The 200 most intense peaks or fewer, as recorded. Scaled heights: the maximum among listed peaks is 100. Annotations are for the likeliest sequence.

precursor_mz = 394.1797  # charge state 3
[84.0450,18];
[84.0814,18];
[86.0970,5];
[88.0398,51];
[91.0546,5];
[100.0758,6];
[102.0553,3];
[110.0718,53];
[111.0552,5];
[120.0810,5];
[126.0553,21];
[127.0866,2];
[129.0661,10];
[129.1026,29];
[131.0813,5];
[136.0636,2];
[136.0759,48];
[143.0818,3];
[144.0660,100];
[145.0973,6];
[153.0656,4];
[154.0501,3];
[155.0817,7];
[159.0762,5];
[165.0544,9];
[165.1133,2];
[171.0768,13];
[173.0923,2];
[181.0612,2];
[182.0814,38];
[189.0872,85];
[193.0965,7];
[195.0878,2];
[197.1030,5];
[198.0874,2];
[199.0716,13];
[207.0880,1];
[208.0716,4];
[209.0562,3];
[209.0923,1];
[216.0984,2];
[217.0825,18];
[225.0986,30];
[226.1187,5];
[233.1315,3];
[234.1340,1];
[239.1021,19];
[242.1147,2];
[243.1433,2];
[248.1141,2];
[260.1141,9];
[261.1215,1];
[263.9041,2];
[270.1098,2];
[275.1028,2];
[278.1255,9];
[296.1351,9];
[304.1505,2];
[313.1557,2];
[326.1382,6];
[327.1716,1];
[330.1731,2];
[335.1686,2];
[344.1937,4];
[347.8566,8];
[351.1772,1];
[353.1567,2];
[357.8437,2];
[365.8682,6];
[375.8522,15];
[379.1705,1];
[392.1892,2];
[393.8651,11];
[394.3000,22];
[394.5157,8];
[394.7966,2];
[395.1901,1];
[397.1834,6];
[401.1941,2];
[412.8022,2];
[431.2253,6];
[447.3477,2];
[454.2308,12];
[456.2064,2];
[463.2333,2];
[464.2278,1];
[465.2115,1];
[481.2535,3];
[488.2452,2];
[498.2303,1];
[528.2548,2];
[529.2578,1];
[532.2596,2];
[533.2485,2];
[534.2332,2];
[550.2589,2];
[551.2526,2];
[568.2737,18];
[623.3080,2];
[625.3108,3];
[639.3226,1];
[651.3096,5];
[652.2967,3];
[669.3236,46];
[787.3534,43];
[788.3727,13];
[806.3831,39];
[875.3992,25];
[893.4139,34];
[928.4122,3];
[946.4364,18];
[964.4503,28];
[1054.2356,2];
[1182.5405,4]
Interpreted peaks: 182.0814 y1 +Y; 239.1021 y2 +G; 326.1382 y3 +S; 454.2308 y4 +K; 568.2737 y5 +N; 669.3236 y6 +T; 335.1686 y6^2; 806.3831 y7 +H; 893.4139 y8 +S; 964.4503 y9 +A; 533.2485 y10^2 +T; 217.0825 b2 +DT; 550.2589 y5-H2O; 551.2526 y5-NH3; 651.3096 y6-H2O; 652.2967 y6-NH3; 788.3727 y7-H2O; 875.3992 y8-H2O; 946.4364 y9-H2O; 199.0716 b2-H2O; 270.1098 b3-H2O; 88.0398 a1; 189.0872 a2; 131.0813 internal-AS-CO; 145.0973 internal-TA-CO; 155.0817 internal-TA-H2O; 159.0762 internal-AS; 173.0923 internal-TA; 197.1030 internal-SH-CO; 198.0874 internal-TN-H2O; 207.0880 internal-SH-H2O; 216.0984 internal-TN; 225.0986 internal-SH; 278.1255 internal-ASH-H2O; 296.1351 internal-ASH; 344.1937 internal-TNK; 353.1567 internal-HTN; 397.1834 internal-TASH; 431.2253 internal-TNKS; 481.2535 internal-HTNK; 84.0814 imm. K-NH3; 110.0718 imm. H; 136.0759 imm. Y
Interpretation: DTASHTNKSGY
Match probability: 99%
Could also be: none close
Modifications: none; Elemental formula: C48H73N15O20; Calculated mass: 1179.5156 Da; Mass error: +1.4 ppm; Matched intensity: 61%; Bonds covered: 10 of 10; From protein: Sortilin (SORT1, Q99523); Location: 811-821; Taxon: Homo sapiens; Precursor neutral mass: 1179.517 Da; Order not shown by the fragments: none

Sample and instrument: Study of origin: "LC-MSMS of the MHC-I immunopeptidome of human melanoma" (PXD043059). The sample analysed here came from Homo sapiens. Sample conditions: extract: MHC class I immunoprecipitated peptides. The spectra come from peptides that were not subjected to protease digestion. Data were collected on orbitrap.